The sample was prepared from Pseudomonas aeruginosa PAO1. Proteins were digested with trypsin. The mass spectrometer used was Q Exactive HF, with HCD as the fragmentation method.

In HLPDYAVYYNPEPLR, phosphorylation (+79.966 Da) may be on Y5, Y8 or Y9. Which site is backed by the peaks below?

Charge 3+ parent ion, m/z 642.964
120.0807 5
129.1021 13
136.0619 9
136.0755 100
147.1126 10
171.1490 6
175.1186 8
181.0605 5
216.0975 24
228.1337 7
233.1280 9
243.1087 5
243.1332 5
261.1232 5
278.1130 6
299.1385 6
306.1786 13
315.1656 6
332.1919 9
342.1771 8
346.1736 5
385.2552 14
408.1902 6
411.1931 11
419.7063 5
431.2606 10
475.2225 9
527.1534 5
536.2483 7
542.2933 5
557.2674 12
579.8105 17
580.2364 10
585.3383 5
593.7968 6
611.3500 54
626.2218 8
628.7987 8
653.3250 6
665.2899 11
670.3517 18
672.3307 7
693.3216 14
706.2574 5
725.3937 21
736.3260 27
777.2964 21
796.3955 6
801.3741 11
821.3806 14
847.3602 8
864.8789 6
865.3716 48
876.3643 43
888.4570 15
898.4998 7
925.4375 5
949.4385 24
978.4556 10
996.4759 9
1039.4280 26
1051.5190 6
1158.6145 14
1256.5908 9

It is on Y5, making the peptide HLPDY[Phospho]AVYYNPEPLR. The observation of b6 at 777.2964, b7 at 876.3643 and y8 at 1051.5190 is consistent with Y5 and inconsistent with Y8. Evidence: b6 at 777.2964, b7 at 876.3643 and b8 at 1039.4280. Fits Y5. Does not fit Y9.

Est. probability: 99%
Ion assignments: 136.0755 imm. Y, 175.1186 y1, 306.1786 y5²⁺, 385.2552 y3, 527.1534 internal-PDY[Phospho]A, 611.3500 y5, 626.2218 internal-PDY[Phospho]AV, 706.2574 b5, 725.3937 y6, 777.2964 b6, 876.3643 b7, 888.4570 y7, 1039.4280 b8, 1051.5190 y8